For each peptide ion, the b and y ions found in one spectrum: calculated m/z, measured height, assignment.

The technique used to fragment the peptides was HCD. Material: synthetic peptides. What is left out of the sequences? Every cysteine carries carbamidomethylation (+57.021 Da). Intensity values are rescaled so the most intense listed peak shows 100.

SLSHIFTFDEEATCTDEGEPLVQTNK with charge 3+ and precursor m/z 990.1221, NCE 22
• 147.113; 4 = y1
• 261.156; 12 = y2
• 362.203; 34 = y3
• 400.237; 17 = y7^2
• 490.262; 69 = y4
• 538.298; 5 = b5
• 589.330; 17 = y5
• 653.801; 9 = b11^2
• 685.367; 10 = b6
• 689.320; 6 = b12^2
• 739.844; 10 = b13^2
• 745.843; 4 = y13^2
• 796.367; 16 = y14^2
• 799.467; 100 = y7
• 927.896; 6 = b16^2
• 933.483; 4 = b8
• 985.531; 39 = y9
• 992.417; 11 = b17^2
• 1048.510; 5 = b9
• 1085.449; 26 = b19^2
• 1114.574; 13 = y10
• 1177.552; 6 = b10
• 1190.518; 11 = b21^2
• 1229.601; 18 = y11
• 1240.052; 4 = b22^2
• 1306.595; 12 = b11
• 1330.649; 15 = y12
• 1377.632; 14 = b12
• 1478.680; 11 = b13
• 1490.679; 6 = y13

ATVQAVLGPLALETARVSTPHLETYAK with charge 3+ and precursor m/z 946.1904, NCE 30
• 147.113; 8 = y1
• 173.092; 7 = b2
• 218.150; 6 = y2
• 306.155; 6 = y5^2
• 381.213; 5 = y3
• 400.219; 14 = b4
• 471.256; 27 = b5
• 482.261; 17 = y4
• 570.325; 15 = b6
• 611.304; 13 = y5
• 683.409; 5 = b7
• 787.420; 5 = y14^2
• 958.499; 14 = y8
• 1049.071; 40 = y19^2
• 1059.547; 7 = y9
• 1077.581; 100 = y20^2
• 1134.123; 69 = y21^2
• 1146.579; 6 = y10
• 1183.658; 37 = y22^2
• 1219.176; 29 = y23^2
• 1283.205; 7 = y24^2

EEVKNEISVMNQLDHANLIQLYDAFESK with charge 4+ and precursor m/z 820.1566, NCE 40
• 147.113; 24 = y1
• 234.145; 100 = y2
• 259.092; 64 = b2
• 358.161; 19 = b3
• 363.187; 44 = y3
• 430.195; 3 = y7^2
• 465.232; 3 = b8^2
• 486.256; 7 = b4
• 510.256; 57 = y4
• 580.287; 2 = b10^2
• 581.293; 65 = y5
• 600.299; 18 = b5
• 651.311; 5 = b17^3
• 696.320; 66 = y6
• 701.338; 5 = b12^2
• 729.341; 31 = b6
• 842.425; 15 = b7
• 859.383; 64 = y7
• 883.923; 4 = b15^2
• 893.443; 6 = y23^3
• 919.441; 7 = b16^2
• 929.457; 12 = b8
• 972.467; 37 = y8
• 972.480; 37 = b25^3
• 976.463; 24 = b17^2
• 1028.526; 9 = b9
• 1033.005; 8 = b18^2
• 1089.547; 3 = b19^2
• 1100.526; 24 = y9
• 1213.610; 4 = y10
• 1629.779; 3 = b14

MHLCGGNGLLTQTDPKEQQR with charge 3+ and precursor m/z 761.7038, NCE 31
• 175.119; 13 = y1
• 269.107; 100 = b2
• 382.191; 41 = b3
• 393.217; 69 = y6^2
• 431.236; 9 = y3
• 542.221; 11 = b4
• 560.279; 10 = y4
• 615.807; 13 = y10^2
• 785.426; 85 = y6
• 827.329; 15 = b8
• 871.445; 19 = y16^2
• 900.453; 9 = y7
• 940.413; 24 = b9
• 951.460; 26 = y17^2
• 1001.501; 20 = y8
• 1008.002; 29 = y18^2
• 1053.497; 8 = b10
• 1129.560; 21 = y9
• 1230.607; 32 = y10
• 1498.678; 9 = b14

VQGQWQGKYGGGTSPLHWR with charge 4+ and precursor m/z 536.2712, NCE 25
• 175.119; 4 = y1
• 228.134; 33 = b2
• 249.632; 3 = y3^2
• 354.701; 10 = y5^2
• 361.198; 4 = y2
• 398.217; 3 = y6^2
• 413.214; 2 = b4
• 472.577; 6 = y13^3
• 477.251; 2 = y8^2
• 498.257; 7 = y3
• 505.762; 3 = y9^2
• 515.264; 8 = y14^3
• 534.273; 8 = y10^2
• 577.290; 12 = y15^3
• 615.804; 7 = y11^2
• 619.976; 4 = y16^3
• 638.983; 100 = y17^3
• 674.326; 3 = b13^2
• 681.670; 14 = y18^3
• 708.363; 17 = y13^2
• 772.392; 7 = y14^2
• 795.426; 4 = y6
• 865.432; 12 = y15^2

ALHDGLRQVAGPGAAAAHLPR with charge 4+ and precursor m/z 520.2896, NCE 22
• 175.119; 12 = y1
• 185.128; 27 = b2
• 219.111; 20 = b4^2
• 261.661; 22 = y4^2
• 272.172; 16 = y2
• 297.180; 18 = y5^2
• 322.187; 35 = b3
• 332.698; 8 = y6^2
• 382.214; 11 = b7^2
• 385.256; 24 = y3
• 437.214; 13 = b4
• 446.243; 7 = b8^2
• 472.257; 16 = b15^3
• 480.772; 17 = y10^2
• 491.280; 10 = y15^3
• 495.778; 46 = b9^2
• 509.283; 42 = y11^2
• 522.315; 47 = y4
• 531.296; 21 = b10^2
• 544.802; 34 = y12^2
• 547.981; 34 = y17^3
• 559.807; 12 = b11^2
• 565.301; 30 = b18^3
• 586.324; 88 = y18^3
• 593.352; 10 = y5
• 594.336; 9 = y13^2
• 602.996; 11 = b19^3
• 608.333; 9 = b12^2
• 632.010; 100 = y19^3
• 636.844; 13 = b13^2
• 672.363; 27 = b14^2
• 707.881; 28 = b15^2
• 743.400; 24 = b16^2

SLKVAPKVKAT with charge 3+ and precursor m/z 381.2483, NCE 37
• 120.066; 74 = y1
• 191.103; 20 = y2
• 201.123; 33 = b2
• 319.198; 100 = y3
• 322.211; 83 = y6^2
• 329.218; 17 = b3
• 357.729; 29 = y7^2
• 418.266; 65 = y4
• 428.287; 66 = b4
• 471.311; 24 = y9^2
• 499.324; 54 = b5
• 546.361; 51 = y5
• 643.414; 88 = y6
• 714.451; 54 = y7
• 813.519; 18 = y8
• 823.540; 4 = b8

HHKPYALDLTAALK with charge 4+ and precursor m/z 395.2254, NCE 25
• 147.113; 25 = y1
• 166.121; 1 = y3^2
• 201.639; 4 = y4^2
• 202.114; 1 = b3^2
• 252.163; 8 = y5^2
• 260.197; 17 = y2
• 275.125; 9 = b2
• 321.500; 1 = b8^3
• 331.234; 26 = y3
• 332.172; 1 = b5^2
• 367.690; 6 = b6^2
• 392.877; 2 = b10^3
• 402.271; 58 = y4
• 403.220; 1 = b3
• 422.761; 1 = y8^2
• 424.232; 15 = b7^2
• 440.235; 3 = b12^3
• 481.746; 100 = b8^2
• 503.319; 21 = y5
• 538.288; 35 = b9^2
• 588.812; 3 = b10^2
• 663.336; 1 = b5
• 734.373; 1 = b6
• 847.457; 1 = b7
• 962.484; 4 = b8

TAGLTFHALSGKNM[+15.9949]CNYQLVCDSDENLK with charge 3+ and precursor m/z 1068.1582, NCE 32
• 147.113; 27 = y1
• 173.092; 23 = b2
• 230.114; 48 = b3
• 260.197; 26 = y2
• 343.198; 13 = b4
• 374.240; 33 = y3
• 503.282; 30 = y4
• 591.314; 18 = b6
• 618.309; 17 = y5
• 705.341; 39 = y6
• 728.373; 39 = b7
• 799.410; 43 = b8
• 820.368; 24 = y7
• 912.494; 32 = b9
• 980.399; 100 = y8
• 1062.504; 25 = b19^2
• 1079.467; 67 = y9
• 1192.551; 64 = y10
• 1202.532; 22 = y20^2
• 1320.610; 36 = y11
• 1483.673; 30 = y12

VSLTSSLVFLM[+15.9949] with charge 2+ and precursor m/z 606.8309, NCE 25
• 166.053; 100 = y1
• 187.108; 8 = b2
• 279.137; 65 = y2
• 300.192; 2 = b3
• 401.239; 6 = b4
• 426.206; 70 = y3
• 488.271; 5 = b5
• 525.274; 26 = y4
• 638.358; 8 = y5
• 688.388; 17 = b7
• 725.390; 7 = y6
• 787.456; 18 = b8
• 812.422; 9 = y7
• 913.470; 6 = y8
• 934.524; 14 = b9
• 1026.554; 5 = y9
• 1047.609; 5 = b10

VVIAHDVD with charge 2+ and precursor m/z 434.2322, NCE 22
• 134.045; 8 = y1
• 199.144; 42 = b2
• 233.113; 1 = y2
• 312.228; 2 = b3
• 318.179; 3 = b6^2
• 335.164; 4 = y6^2
• 367.713; 3 = b7^2
• 384.698; 2 = y7^2
• 485.199; 6 = y4
• 556.236; 11 = y5
• 635.351; 5 = b6
• 669.320; 100 = y6
• 734.420; 9 = b7
• 768.389; 13 = y7